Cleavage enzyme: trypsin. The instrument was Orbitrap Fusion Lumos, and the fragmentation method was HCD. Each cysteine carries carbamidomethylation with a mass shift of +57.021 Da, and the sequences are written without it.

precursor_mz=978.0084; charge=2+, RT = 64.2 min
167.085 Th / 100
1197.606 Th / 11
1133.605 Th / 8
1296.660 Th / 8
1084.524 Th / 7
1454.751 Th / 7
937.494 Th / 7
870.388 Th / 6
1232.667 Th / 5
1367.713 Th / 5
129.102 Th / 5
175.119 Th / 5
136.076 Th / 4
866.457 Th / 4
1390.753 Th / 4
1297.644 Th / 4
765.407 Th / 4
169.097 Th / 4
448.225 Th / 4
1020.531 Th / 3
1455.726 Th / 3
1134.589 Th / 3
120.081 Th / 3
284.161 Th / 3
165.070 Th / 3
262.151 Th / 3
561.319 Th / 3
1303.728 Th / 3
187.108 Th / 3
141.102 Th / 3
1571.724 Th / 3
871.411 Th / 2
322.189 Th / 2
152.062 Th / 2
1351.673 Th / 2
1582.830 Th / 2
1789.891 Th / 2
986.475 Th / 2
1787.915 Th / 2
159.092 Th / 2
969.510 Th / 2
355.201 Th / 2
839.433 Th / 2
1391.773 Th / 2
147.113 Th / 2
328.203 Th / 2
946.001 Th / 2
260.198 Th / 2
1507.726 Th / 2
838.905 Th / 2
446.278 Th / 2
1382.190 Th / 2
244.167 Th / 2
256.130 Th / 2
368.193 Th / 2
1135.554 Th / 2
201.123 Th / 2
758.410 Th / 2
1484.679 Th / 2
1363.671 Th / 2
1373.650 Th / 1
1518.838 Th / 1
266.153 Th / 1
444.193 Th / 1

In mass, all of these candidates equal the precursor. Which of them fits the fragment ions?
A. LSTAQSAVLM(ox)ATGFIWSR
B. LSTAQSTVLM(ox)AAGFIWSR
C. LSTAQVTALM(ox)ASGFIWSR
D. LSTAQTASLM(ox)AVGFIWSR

Option A: LSTAQSAVLM(ox)ATGFIWSR. The counts of b and y ions that match are 15 for A, 9 for B, 8 for C and 8 for D.

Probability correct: 99%
Fragment annotation:
m/z 120.081: immonium F
m/z 159.092: immonium W
m/z 175.119: y1+
m/z 201.123: b2+
m/z 262.151: y2+
m/z 284.161: b3-H2O+
m/z 355.201: b4-H2O+
m/z 448.225: y3+
m/z 561.319: y4+
m/z 758.410: b8+
m/z 765.407: y6+
m/z 866.457: y7+
m/z 937.494: y8+
m/z 969.510: prec-NH3++
m/z 1020.531: y9-CH4SO+
m/z 1084.524: y9+
m/z 1133.605: y10-CH4SO+
m/z 1197.606: y10+
m/z 1296.660: y11+
m/z 1367.713: y12+
m/z 1390.753: y13-CH4SO+
m/z 1454.751: y13+
m/z 1582.830: y14+